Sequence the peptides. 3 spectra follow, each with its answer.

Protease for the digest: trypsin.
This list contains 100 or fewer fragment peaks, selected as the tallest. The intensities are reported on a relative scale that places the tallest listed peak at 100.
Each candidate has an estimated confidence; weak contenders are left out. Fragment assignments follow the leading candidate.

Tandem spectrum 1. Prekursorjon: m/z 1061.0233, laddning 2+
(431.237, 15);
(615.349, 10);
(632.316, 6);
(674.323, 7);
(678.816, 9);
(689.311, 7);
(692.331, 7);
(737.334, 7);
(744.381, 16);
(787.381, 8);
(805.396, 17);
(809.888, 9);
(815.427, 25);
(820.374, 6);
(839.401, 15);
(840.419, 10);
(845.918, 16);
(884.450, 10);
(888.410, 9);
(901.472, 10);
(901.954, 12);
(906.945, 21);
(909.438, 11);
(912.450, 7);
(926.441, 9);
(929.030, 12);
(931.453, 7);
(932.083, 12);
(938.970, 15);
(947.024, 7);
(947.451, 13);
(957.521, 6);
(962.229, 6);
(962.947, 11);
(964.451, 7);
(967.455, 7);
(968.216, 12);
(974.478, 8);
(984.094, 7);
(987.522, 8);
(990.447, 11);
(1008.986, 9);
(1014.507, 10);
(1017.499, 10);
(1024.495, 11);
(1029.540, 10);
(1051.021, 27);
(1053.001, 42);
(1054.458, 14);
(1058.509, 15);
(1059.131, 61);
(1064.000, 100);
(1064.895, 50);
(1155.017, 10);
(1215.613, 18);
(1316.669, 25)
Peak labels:
y4 431.237
y6 615.349
y7 744.381
b7-H2O 787.381
b7 805.396
y8 815.427
y16^2 845.918
b8-H2O 888.410
y17-H2O^2 901.472
y17-NH3^2 901.954
y18^2 938.970
y10 1029.540
y12 1215.613
y13 1316.669
Best match: LMGEQFVTGETIAEALANAR
Certainty: 0.90
Molecular formula: C91H149N25O31S | Neutral mass: 2120.032 Da

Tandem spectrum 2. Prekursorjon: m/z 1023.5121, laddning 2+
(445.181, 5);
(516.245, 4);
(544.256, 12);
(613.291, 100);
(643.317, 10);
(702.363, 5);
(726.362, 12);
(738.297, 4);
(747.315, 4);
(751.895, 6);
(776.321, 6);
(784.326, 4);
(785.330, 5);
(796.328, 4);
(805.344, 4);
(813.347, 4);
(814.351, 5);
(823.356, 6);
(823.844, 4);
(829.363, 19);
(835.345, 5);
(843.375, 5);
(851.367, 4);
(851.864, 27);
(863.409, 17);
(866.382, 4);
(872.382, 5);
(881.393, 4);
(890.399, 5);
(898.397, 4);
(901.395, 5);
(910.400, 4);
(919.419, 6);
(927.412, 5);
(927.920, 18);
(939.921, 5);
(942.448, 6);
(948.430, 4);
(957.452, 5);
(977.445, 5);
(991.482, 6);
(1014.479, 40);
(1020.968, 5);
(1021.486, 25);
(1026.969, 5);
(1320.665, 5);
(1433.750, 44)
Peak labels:
b3 445.181
y4 516.245
b4 544.256
y5 613.291
b5 643.317
y12^2 702.363
y6 726.362
y13^2 751.895
b8 942.448
y8 991.482
b11 1320.665
b12 1433.750
Best match: (pyro)-QWFVVGELLQHLPPEDR
Certainty: 0.90
Molecular formula: C96H140N24O26 | Neutral mass: 2045.010 Da

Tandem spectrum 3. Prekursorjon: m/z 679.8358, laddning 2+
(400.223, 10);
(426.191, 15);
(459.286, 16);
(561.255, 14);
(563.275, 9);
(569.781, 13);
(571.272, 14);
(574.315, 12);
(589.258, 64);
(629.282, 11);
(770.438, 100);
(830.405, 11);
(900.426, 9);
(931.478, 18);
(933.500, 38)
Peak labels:
b4 426.191
y4 459.286
y5 574.315
b5 589.258
y7 770.438
y8 933.500
Best match: (pyro)-QDAKYPVDAQLK
Certainty: 0.90
Molecular formula: C61H95N15O20 | Neutral mass: 1357.657 Da